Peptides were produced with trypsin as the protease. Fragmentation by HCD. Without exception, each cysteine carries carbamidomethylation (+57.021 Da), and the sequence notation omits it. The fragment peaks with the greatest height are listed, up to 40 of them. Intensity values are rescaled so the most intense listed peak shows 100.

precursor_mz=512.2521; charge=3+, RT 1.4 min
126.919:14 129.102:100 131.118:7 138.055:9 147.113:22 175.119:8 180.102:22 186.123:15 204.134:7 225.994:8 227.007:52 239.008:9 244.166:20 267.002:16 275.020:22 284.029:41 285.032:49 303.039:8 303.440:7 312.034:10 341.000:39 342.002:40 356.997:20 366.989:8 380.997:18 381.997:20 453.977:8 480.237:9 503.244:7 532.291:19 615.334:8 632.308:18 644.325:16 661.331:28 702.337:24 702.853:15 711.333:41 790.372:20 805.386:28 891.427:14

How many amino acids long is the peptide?
Its length is 13 residues.

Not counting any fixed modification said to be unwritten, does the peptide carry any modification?
No modifications to list.

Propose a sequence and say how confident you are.
LGKDTETEECKPK (99%)

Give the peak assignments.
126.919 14 none
129.102 100 y1-18
131.118 7 none
138.055 9 none
147.113 22 y1
175.119 8 none
180.102 22 none
186.123 15 none
204.134 7 none
225.994 8 none
227.007 52 none
239.008 9 none
244.166 20 y2
267.002 16 none
275.020 22 none
284.029 41 none
285.032 49 none
303.039 8 none
303.440 7 none
312.034 10 none
341.000 39 none
342.002 40 none
356.997 20 none
366.989 8 none
380.997 18 none
381.997 20 none
453.977 8 none
480.237 9 none
503.244 7 none
532.291 19 y4
615.334 8 none
632.308 18 none
644.325 16 b6
661.331 28 y5
702.337 24 none
702.853 15 none
711.333 41 y12(2+)
790.372 20 y6
805.386 28 none
891.427 14 y7

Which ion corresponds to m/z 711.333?
At m/z 711.333 the ion is y12(2+), which denotes the last 12 residues (GKDTETEECKPK), charge 2+.

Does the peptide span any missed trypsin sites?
The count is 1, after K3.